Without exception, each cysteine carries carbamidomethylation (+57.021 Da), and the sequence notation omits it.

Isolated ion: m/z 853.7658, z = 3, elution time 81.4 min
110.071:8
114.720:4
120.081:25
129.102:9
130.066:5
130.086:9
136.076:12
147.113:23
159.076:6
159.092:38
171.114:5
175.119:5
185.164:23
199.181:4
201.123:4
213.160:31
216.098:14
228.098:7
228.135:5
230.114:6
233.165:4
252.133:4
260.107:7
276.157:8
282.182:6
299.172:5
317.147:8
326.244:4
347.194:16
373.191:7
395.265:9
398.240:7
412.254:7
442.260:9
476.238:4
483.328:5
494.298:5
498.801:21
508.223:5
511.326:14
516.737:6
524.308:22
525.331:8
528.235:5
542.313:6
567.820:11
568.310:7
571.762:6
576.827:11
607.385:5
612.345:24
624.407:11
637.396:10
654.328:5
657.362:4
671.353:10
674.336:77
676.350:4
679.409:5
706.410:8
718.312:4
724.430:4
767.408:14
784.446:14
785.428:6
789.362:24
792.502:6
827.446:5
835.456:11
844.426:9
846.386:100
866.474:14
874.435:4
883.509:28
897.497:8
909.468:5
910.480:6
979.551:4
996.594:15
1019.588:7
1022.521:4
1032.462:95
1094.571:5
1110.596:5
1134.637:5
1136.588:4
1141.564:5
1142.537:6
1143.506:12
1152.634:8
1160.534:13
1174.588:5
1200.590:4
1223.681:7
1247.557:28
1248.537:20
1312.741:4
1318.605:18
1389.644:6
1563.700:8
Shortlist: {"VLLNALCVISSAASQWGDPTEAEK": "firm, 99%"}
Monoisotopic mass: 2558.2687 Da
Matched intensity: 66%
Assignments:
ion	m/z
y1	147.113
y2	276.157
y3	347.194
y4	476.238
y6	674.336
y7	789.362
y8	846.386
y9	1032.462
y9++	516.737
y10	1160.534
y11	1247.557
y12	1318.605
y13	1389.644
y15	1563.700
b2	213.160
b3	326.244
b5	511.326
b6	624.407
b7	784.446
b8	883.509
b9	996.594
b13	1312.741
y1-H2O	129.102
y1-NH3	130.086
y2-NH3++	130.066
y9-NH3++	508.223
y10-NH3	1143.506
y10-H2O++	571.762
b5-NH3	494.298
b6-NH3	607.385
b7-NH3	767.408
b8-NH3	866.474
b11-H2O	1152.634
b12-H2O	1223.681
a2	185.164
a5	483.328
int SA	159.076
int IS	201.123
int SQ	216.098
int LN	228.135
int SAA	230.114
int CV	260.107
int LNA	299.172
int SSAA	317.147
int LCV	373.191
int LLNA	412.254
int PTEAE	528.235
imm. W	159.092

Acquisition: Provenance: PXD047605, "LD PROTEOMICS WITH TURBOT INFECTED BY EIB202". The analysed material came from Scophthalmus maximus. The sample: material: liver lipid droplets; time: 48 hours post-injection; treatment: PBS injection (control). The digesting enzyme was trypsin. Mass spectrometer: Q Exactive HF. Fragmentation method: HCD.